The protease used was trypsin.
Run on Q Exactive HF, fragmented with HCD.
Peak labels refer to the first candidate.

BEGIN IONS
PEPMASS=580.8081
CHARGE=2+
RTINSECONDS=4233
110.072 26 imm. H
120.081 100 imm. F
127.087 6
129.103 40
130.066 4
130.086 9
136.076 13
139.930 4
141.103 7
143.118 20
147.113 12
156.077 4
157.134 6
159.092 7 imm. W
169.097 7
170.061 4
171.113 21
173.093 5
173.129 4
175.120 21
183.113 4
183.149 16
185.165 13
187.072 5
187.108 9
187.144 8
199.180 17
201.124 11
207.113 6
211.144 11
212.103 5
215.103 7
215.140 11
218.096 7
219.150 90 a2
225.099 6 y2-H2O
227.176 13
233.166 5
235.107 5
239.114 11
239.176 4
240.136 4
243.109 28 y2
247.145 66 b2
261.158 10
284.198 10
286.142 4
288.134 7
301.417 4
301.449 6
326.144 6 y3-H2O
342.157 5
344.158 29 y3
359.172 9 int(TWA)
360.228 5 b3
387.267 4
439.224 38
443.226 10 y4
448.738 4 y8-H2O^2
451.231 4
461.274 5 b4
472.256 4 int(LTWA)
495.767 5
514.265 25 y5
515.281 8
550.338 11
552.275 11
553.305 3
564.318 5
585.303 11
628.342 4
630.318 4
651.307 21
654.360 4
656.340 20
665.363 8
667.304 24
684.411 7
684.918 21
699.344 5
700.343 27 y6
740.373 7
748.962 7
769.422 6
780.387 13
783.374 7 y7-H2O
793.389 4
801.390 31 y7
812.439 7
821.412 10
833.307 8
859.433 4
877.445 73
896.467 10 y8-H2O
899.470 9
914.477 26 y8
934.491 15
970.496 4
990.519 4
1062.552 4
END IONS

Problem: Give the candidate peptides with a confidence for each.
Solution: VFLTWAVTHS
Estimated confidence: confident, 99%
Lower-ranked matches: n/a

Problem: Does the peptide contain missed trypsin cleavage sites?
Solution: It has none.

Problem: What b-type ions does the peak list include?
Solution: b2, b3 and b4.

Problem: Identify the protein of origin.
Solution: Very-long-chain (3R)-3-hydroxyacyl-CoA dehydratase (hacd2, A0A8M1PG07), residues 105 to 114.